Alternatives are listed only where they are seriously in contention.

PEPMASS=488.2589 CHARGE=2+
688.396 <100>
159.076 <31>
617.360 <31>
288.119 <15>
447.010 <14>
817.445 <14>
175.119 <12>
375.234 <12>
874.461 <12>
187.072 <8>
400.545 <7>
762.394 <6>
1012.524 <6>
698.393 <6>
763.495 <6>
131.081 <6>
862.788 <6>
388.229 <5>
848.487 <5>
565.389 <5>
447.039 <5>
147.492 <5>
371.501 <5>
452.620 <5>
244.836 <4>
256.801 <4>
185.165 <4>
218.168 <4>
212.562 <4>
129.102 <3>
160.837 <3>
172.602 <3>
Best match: TGEAELSLR (very strong, 99%)
Modified residues: none; Elemental formula: C40H70N12O16; Mass error: -0.0 ppm; Share of listed intensity explained: 68%; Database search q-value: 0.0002; Order taken from the database: E5-L6, S7-L8
Marked peaks:
175.119 y1
375.234 y3
617.360 y5
688.396 y6
817.445 y7
874.461 y8
159.076 b2
288.119 b3
131.081 a2
187.072 int GE

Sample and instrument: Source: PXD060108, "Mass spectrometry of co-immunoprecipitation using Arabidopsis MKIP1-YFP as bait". Species sampled: Arabidopsis thaliana. Sample details: strain: Col-0; extract: anti-YFP co-immunoprecipitate. The peptides result from digestion with trypsin. Instrument: Q Exactive. Fragment peaks have been charge-reduced to 1+ wherever their charge could be determined.